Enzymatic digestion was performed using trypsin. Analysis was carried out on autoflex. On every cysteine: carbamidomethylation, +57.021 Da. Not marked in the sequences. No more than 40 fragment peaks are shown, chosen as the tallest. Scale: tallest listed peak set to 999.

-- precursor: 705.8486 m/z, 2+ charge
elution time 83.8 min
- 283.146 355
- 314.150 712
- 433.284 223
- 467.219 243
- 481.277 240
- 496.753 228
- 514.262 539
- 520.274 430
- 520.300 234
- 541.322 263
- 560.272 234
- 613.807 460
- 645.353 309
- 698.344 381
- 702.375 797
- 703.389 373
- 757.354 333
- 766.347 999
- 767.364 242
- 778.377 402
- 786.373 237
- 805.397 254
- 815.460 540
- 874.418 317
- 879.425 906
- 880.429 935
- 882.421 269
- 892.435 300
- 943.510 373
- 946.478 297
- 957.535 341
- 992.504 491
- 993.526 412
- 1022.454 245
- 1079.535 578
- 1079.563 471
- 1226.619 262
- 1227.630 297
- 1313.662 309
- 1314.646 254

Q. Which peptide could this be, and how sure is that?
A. PSFSLLMDMLEK
Probability: 0.99

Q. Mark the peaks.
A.
766.347 y(6)
880.429 y(7) isotope
879.425 y(7)
314.150 b(3)-H2O
1079.535 y(9)
514.262 b(5)-H2O
992.504 y(8)
613.807 y(10)^2
520.274 y(4)
645.353 b(6)
1227.630 y(10) isotope
1226.619 y(10)
1022.454 b(9)
496.753 y(8)^2

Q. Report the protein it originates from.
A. Kinase suppressor of Ras 1 (KSR1, Q8IVT5), residues 868 to 879.